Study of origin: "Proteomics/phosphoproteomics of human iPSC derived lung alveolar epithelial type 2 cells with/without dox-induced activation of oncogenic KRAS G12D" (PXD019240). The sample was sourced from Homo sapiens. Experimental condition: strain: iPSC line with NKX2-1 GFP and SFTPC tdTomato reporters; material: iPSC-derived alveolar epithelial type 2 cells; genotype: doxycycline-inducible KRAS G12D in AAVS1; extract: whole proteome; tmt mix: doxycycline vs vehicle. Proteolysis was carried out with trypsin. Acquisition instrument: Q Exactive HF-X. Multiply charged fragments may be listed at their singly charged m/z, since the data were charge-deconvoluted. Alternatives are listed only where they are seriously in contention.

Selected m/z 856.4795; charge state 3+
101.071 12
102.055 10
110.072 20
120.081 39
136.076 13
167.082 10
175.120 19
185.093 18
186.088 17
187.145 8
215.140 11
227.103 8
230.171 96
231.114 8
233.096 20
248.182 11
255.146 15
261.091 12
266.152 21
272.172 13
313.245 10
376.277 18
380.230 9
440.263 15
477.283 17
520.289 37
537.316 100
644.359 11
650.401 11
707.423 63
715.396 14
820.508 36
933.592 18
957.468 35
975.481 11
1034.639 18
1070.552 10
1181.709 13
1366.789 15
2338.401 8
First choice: EMAGDNK[+229.1629]LLGQFTLIGIPPAPR - 0.99
PTMs: a TMT 6/10/11-plex tag on K7
Calculated mass: 2566.4144 Da
Error: +0.9 ppm
Share of listed intensity explained: 81%
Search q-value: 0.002
From protein: Stress-70 protein, mitochondrial (HSPA9, P38646)
Location: 492-513
Observed mass: 2566.417 Da
Peak identities:
175.120	y1
272.172	y2
440.263	y4
537.316	y5
650.401	y6
707.423	y7
820.508	y8
933.592	y9
1034.639	y10
1181.709	y11
1366.789	y13
261.091	b2
975.481	b7
255.146	y2-NH3
520.289	y5-NH3
957.468	b7-H2O
1070.552	b8-H2O
102.055	a1
233.096	a2
186.088	internal GQ
187.145	internal TL-CO
215.140	internal TL
266.152	internal PPA
644.359	internal GDNK[+229.1629]
101.071	immonium Q
120.081	immonium F
230.171	cleaved tag